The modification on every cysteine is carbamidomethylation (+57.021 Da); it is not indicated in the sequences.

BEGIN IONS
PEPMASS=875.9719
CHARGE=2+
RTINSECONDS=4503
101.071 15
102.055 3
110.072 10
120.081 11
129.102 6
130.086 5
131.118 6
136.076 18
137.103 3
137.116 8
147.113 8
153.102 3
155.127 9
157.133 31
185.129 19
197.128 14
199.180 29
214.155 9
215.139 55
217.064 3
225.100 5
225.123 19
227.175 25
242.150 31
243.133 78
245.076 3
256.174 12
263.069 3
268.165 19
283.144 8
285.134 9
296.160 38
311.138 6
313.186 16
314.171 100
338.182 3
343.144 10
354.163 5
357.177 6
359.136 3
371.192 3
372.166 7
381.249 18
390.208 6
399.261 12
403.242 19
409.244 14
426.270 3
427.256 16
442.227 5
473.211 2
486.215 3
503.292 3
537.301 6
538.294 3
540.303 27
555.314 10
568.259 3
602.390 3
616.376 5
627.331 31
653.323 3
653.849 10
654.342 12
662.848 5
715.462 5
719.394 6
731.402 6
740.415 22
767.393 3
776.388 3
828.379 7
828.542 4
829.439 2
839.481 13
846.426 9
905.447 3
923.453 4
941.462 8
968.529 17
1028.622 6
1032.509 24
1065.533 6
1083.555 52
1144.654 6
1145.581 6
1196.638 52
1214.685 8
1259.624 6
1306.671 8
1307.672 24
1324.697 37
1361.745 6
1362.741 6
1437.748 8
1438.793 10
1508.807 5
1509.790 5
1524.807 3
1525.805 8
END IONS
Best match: ELAIQIDEVLSHFTK[Label:13C(6)15N(2)]
Chance of being right: 90%
Runners-up: none in contention
Modified residues: a heavy SILAC label on K15; Chemical formula: C73[13C]6H127N17[15N]2O25; Theoretical neutral mass: 1749.9392 Da; Mass error: -5.7 ppm; Bonds covered: 13 of 14; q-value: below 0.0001; Neutral mass: 1749.929 Da; Residues whose order the peaks leave open: E1-L2
Labelled peaks: 101.07: Imm-Q, 102.06: a1, 110.07: Imm-H, 120.08: Imm-F, 137.12: y1-18, 155.13: y1, 157.13: int(LA-28), 185.13: int(LA), 214.16: int(IQ-28), 215.14: a2, 225.10: int(SH), 225.12: b2-18, 242.15: int(IQ), 243.13: b2, 245.08: int(DE), 256.17: y2, 285.13: int(HF), 296.16: b3-18, 313.19: int(AIQ), 314.17: b3, 338.18: int(LSH), 357.18: int(QID), 372.17: int(SHF), 399.26: a4, 403.24: y3, 409.24: b4-18, 426.27: int(LAIQ), 427.26: b4, 473.21: int(SHFT), 486.22: int(QIDE), 537.30: b5-18, 540.30: y4, 555.31: b5, 627.33: y5, 653.85: y11-18(2+), 654.34: y11-17(2+), 662.85: y11(2+), 719.39: y12(2+), 740.42: y6, 839.48: y7, 968.53: y8, 1083.56: y9, 1196.64: y10, 1307.67: y11-17, 1324.70: y11, 1508.81: y13

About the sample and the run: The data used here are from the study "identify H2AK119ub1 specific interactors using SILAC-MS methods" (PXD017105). Taxonomy: Homo sapiens. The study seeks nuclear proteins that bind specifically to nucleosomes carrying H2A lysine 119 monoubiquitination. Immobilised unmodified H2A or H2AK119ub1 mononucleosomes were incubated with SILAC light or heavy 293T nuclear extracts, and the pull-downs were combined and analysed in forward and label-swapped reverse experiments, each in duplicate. Digestion enzyme: trypsin. Spectra were acquired by HCD fragmentation; the instrument was Q Exactive.